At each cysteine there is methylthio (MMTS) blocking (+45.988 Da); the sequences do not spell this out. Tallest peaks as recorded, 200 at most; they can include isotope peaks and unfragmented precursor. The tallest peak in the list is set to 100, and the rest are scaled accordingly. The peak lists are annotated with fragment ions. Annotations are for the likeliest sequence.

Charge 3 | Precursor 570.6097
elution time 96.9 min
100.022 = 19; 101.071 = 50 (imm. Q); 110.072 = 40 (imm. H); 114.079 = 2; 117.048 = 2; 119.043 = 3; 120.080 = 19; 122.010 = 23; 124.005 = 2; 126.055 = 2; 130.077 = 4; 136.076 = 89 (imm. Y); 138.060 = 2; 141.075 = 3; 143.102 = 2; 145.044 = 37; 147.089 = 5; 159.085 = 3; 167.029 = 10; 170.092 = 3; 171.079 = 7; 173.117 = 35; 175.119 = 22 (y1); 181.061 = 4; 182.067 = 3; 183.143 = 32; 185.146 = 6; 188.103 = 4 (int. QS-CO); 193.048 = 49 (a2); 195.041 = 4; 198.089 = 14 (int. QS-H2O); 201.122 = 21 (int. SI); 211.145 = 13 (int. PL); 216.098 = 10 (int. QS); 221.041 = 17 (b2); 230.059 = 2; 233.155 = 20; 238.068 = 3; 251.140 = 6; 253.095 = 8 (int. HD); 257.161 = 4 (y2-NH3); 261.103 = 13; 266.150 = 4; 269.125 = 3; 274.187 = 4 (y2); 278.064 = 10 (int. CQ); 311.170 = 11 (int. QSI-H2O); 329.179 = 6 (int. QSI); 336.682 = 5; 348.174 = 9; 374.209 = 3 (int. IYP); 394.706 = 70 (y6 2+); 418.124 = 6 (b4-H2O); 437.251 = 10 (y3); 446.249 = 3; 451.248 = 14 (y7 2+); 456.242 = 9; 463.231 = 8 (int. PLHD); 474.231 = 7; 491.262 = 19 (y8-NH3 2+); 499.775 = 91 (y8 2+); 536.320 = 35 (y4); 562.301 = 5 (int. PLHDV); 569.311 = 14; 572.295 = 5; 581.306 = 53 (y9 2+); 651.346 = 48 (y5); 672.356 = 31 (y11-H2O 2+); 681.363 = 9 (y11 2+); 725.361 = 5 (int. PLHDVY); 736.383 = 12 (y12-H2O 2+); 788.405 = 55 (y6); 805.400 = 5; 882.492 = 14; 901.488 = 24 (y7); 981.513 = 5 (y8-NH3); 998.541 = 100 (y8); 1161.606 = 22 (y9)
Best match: ACQSIYPLHDVYVR
Est. probability: 99%
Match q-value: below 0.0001; Protein's organism: Gallus gallus; Observed mass: 1708.807 Da

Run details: The material is from Gallus gallus. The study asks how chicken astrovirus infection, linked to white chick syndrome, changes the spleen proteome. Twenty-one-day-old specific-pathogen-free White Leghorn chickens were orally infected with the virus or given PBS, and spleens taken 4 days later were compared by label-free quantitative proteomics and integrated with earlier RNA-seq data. Experimental condition: strain: specific-pathogen-free White Leghorn; material: spleen; time: 4 days post-infection. Protein cleavage by trypsin. Tandem mass spectra were obtained on Q Exactive.